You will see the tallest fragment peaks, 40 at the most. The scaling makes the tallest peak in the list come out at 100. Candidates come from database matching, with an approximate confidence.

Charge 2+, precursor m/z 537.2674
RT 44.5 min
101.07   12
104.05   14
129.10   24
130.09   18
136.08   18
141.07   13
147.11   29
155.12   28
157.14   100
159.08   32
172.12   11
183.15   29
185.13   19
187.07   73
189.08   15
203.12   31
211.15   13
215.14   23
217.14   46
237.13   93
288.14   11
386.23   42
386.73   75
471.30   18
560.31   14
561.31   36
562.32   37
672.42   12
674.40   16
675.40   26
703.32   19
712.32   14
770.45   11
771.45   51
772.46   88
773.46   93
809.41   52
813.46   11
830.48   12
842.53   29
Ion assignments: 147.11 is y1, 809.41 is y7, 129.10 is y1-H2O, 130.09 is y1-NH3, 237.13 is a2, 136.08 is imm(Y)
What it could be: {"TYGLEDTFK": "90%"}
PTMs: none | Molecular formula: C49H72N10O17 | From protein: Xylose isomerase (xylA, A0AB35FZT3) | Residues: 258-266 | Organism: Leuconostoc gelidum

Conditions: Sample conditions: material: bacterial cells; medium: meat simulation medium; time: exponential growth phase. enzyme=trypsin. Instrument = Q Exactive HF-X; fragmentation = HCD.